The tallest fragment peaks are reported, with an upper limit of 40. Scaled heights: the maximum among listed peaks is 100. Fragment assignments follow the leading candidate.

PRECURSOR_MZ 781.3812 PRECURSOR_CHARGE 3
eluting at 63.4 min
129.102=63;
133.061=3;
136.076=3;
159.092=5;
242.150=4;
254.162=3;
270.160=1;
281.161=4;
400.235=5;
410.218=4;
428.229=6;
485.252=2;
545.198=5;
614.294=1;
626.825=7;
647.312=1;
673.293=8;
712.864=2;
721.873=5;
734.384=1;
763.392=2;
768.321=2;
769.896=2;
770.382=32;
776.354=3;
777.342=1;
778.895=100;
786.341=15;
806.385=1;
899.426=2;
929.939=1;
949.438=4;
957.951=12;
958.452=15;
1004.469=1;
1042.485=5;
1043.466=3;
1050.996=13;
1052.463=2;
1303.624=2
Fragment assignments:
m/z 133.061: y_1
m/z 647.312: y_6
m/z 776.354: y_7
m/z 1004.469: y_9
m/z 1303.624: y_11
m/z 778.895: y_13^2
m/z 957.951: y_17^2
m/z 1050.996: y_18^2
m/z 242.150: b_2
m/z 428.229: b_3
m/z 485.252: b_4
m/z 614.294: b_5
m/z 786.341: b_7
m/z 769.896: y_13-H2O^2
m/z 770.382: y_13-NH3^2
m/z 949.438: y_17-NH3^2
m/z 1042.485: y_18-NH3^2
m/z 410.218: b_3-H2O
m/z 400.235: a_3
m/z 254.162: int(PR)
m/z 159.092: imm W
m/z 958.452: y_17^2 M+1
Interpretation: [+42.0106]-AKWGEGDPRWIVEERADATN
Estimated confidence: 99%
Other contenders: nothing close
Formula: C102H152N30O34 | Mass error: +5.6 ppm | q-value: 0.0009 | Organism: Homo sapiens | Precursor neutral mass: 2341.122 Da

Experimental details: The sample was taken from Homo sapiens. Measurement was carried out with no protease digestion. MS instrument: Orbitrap Exploris 480 | fragmentation: HCD.